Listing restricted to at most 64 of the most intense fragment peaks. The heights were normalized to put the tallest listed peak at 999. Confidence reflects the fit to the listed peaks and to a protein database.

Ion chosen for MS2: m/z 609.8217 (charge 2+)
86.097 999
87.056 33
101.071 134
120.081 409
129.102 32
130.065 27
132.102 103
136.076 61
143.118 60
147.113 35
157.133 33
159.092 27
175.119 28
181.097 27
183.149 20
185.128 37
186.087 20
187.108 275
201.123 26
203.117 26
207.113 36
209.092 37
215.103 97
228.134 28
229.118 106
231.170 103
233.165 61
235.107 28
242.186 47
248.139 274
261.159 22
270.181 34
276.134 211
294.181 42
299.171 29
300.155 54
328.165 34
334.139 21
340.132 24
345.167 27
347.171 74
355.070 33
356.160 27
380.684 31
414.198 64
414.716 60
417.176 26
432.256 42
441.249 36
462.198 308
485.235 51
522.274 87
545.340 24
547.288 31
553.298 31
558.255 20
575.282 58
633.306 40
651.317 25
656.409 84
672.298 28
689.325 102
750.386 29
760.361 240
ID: [Carbamidomethyl]-AFADLNAIDVL (likely)
Observed mass: 1217.629 Da
What each peak is:
mz,ion
132.10,y1
231.17,y2
276.13,b2
347.17,b3
462.20,b4
575.28,b5
689.33,b6
760.36,b7
672.30,b6-NH3
101.07,a1
248.14,a2
547.29,a5
157.13,internal AI-CO
185.13,internal AI
186.09,internal NA
187.11,internal DV-CO
201.12,internal DL-CO
215.10,internal DV
228.13,internal LN
229.12,internal DL
299.17,internal LNA
300.16,internal ADL
334.14,internal FAD
414.20,internal ADLN
86.10,immonium L/I
87.06,immonium N
120.08,immonium F

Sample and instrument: Biological source: Aliivibrio salmonicida LFI1238. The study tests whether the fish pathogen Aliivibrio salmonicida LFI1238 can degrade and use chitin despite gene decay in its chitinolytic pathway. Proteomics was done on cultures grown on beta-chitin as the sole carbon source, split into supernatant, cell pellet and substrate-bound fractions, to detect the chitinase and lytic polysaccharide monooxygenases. Experimental condition: strain: LFI1238; medium: minimal medium with 1% beta-chitin as sole carbon source; time: mid-exponential phase. The peptides result from digestion with trypsin. The mass spectrometer used was Q Exactive, with HCD as the fragmentation method.